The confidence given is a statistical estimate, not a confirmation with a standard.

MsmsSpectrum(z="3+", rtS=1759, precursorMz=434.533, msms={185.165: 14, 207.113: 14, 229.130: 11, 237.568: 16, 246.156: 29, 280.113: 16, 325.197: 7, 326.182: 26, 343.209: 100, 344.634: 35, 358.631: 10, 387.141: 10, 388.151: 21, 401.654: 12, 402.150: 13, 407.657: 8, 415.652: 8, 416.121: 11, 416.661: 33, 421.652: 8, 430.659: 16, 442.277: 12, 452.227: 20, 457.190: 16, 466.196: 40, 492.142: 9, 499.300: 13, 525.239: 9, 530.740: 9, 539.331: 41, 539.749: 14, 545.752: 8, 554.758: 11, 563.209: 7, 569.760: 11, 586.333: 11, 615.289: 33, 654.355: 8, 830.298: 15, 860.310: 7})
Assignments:
a2+: 207.113
y2-NH3+: 229.130
y2+: 246.156
y3-H2O+: 325.197
y3-NH3+: 326.182
y3+: 343.209
y4+: 442.277
y5+: 499.300
y10-H2O++: 525.239
y11++: 569.760
y6+: 586.333
b8+: 860.310
Peptide: YASNLESGVPAR, carrying a calcium ion in place of two protons (+37.947 Da) at an undetermined site, probability 0.90

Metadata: Digestion of the proteins employed trypsin. The mass spectrometer used was Q Exactive, with HCD as the fragmentation method.